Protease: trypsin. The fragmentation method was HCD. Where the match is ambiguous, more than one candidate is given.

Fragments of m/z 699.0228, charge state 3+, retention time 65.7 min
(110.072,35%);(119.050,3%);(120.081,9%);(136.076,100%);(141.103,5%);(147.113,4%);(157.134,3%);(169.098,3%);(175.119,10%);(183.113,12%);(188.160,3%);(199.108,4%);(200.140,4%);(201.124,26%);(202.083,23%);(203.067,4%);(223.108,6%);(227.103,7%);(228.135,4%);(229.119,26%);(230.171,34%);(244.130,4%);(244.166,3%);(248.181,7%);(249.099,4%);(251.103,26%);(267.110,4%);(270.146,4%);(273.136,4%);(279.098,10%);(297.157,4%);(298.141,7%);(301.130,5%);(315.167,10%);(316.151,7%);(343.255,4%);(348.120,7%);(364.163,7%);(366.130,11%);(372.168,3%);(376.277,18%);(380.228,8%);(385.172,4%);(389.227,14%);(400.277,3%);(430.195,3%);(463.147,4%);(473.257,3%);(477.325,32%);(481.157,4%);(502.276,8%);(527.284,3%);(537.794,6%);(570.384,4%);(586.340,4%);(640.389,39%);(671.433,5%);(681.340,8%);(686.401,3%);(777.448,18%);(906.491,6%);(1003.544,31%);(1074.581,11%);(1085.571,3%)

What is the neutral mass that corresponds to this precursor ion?
2094.047 Da, which is the difference m/z − 1.00728 multiplied by 3.

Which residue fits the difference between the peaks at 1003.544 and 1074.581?
With a residue mass of 71.037, alanine (A) matches the gap of 71.037.

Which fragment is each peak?
110.07,imm(H)
136.08,imm(Y)
141.10,int(AP-CO)
169.10,int(AP)
199.11,int(PE-CO)
200.14,int(NI-CO)
201.12,a2
202.08,int(SN)
203.07,int(SD)
223.11,int(YS-CO)
227.10,int(PE)
228.14,int(NI)
229.12,b2
230.17,tag ion
249.10,int(EH-H2O)
251.10,int(YS)
267.11,int(EH)
273.14,int(HY-CO)
279.10,int(DY)
297.16,int(LSN-H2O)
298.14,int(APE)
301.13,int(HY)
315.17,int(LSN)
316.15,int(SDL)
348.12,int(DYS-H2O)
364.16,int(PEH)
366.13,int(DYS)
376.28,y1
389.23,y4^2+
430.20,int(DLSN)
477.33,y2
481.16,int(DYSD)
502.28,y6^2+
537.79,y7^2+
640.39,y3
777.45,y4
906.49,y5
1003.54,y6
1074.58,y7

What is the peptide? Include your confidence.
IDYSDLSNIAPEHYTK(+229.16)
Estimated confidence: probable
Also possible: none close

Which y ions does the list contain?
y1, y2, y3, y4, y5, y6 and y7.

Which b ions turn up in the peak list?
b2.

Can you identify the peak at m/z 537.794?
Assignment for m/z 537.794: y7^2+, i.e. the last 7 residues (APEHYTK), charge 2+.